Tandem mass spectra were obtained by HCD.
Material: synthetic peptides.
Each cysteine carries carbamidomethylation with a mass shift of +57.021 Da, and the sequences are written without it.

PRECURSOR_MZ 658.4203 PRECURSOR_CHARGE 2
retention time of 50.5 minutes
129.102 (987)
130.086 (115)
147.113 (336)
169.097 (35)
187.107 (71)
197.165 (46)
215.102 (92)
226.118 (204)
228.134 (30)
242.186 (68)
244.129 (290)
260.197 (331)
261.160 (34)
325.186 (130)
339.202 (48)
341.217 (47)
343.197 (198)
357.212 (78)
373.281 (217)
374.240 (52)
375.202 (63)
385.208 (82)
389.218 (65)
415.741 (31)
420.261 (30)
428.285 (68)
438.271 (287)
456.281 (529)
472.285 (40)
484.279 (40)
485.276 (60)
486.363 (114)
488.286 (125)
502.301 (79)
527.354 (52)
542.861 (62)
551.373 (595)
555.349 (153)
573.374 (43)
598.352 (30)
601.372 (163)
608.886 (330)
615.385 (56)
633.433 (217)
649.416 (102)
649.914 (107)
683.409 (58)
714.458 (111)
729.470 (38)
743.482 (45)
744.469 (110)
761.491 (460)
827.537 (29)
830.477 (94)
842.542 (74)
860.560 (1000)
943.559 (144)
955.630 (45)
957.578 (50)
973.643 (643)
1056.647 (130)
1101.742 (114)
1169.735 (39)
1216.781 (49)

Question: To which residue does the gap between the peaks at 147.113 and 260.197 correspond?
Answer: The distance between the peaks is 113.084, which fits the residue mass of leucine or isoleucine (L/I), 113.084.

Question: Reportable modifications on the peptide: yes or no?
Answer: No, none to report.

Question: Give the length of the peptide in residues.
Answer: Length: 11 residues.

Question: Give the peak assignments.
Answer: y1 +K 147.113, y2 +L 260.197, y3 +L 373.281, y4 +L 486.363, y5 +F 633.433, y6 +Q 761.491, y7 +V 860.560, y8 +L 973.643, y9 +K 1101.742, y9++ 551.373, y10++ +D 608.886, b2 +VD 215.102, b3 +K 343.197, b4 +L 456.281, b5 +V 555.349, b6 +Q 683.409, b7 +F 830.477, b7++ 415.741, b8 +L 943.559, b8++ 472.285, b9 +L 1056.647, b10 +L 1169.735, y1-H2O 129.102, y1-NH3 130.086, y2-H2O 242.186, y6-NH3 744.469, y9-NH3++ 542.861, b3-H2O 325.186, b4-H2O 438.271, a2 187.107, a4 428.285, a5 527.354, p-H2O++ 649.416, p-NH3++ 649.914, VQ internal 228.134, DK internal 244.129, FL internal 261.160, LVQ internal 341.217, DKL internal 357.212, VQF internal 375.202, QFL internal 389.218, LVQF internal 488.286, QFLL internal 502.301

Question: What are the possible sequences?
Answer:
* VDKLVQFLLLK	almost certain, 99%